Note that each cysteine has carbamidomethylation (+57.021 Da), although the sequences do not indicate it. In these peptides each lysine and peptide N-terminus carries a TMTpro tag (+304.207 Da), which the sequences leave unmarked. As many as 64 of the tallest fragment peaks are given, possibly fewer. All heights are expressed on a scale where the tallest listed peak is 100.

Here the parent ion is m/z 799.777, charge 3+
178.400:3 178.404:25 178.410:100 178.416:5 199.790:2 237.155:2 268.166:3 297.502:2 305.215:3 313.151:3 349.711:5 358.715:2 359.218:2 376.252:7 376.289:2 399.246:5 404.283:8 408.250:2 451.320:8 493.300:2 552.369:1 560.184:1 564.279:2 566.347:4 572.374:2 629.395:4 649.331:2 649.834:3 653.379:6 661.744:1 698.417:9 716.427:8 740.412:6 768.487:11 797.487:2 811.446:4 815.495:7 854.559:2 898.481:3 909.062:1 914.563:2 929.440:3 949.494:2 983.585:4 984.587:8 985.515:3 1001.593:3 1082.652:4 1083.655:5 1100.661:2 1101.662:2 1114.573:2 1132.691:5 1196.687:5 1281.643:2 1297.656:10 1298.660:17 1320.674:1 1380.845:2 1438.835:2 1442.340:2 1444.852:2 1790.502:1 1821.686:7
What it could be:
1) APVGSVVSVPSQSSASSDK, probability 0.99
Mods: only the fixed ones
Theoretical neutral mass: 2396.3044 Da
Matched intensity: 35%
Source protein: Arf-GAP domain and FG repeat-containing protein 1 (AGFG1, P52594)
Residues: 355-373
Measured neutral mass: 2396.309 Da
Explained peaks:
* 451.320 = y1
* 566.347 = y2
* 653.379 = y3
* 740.412 = y4
* 811.446 = y5
* 898.481 = y6
* 985.515 = y7
* 1297.656 = y10
* 649.331 = y10(2+)
* 376.252 = b1
* 572.374 = b3
* 629.395 = b4
* 716.427 = b5
* 815.495 = b6
* 914.563 = b7
* 1001.593 = b8
* 1100.661 = b9
* 698.417 = b5-H2O
* 797.487 = b6-H2O
* 983.585 = b8-H2O
* 1082.652 = b9-H2O
* 313.151 = int(PSQ)
* 305.215 = whole tag
* 1083.655 = b9-H2O+i
* 1298.660 = y10+i

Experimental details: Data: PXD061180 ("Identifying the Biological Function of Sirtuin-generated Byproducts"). Sample species: Homo sapiens. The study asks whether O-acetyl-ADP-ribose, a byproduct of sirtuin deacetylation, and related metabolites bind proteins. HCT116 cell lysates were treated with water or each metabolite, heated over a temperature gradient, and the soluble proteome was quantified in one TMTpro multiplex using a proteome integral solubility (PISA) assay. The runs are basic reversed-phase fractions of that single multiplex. Sample details: strain: HCT116; material: cell lysate; extract: soluble fraction after 48-58 °C heat gradient; multiplexed treatments: water control, O-acetyl-ADP-ribose, ADP-ribose, nicotinamide, NAD, AMP (1 mM each). The digesting enzyme was trypsin. Instrument = Orbitrap Fusion Lumos; fragmentation = HCD.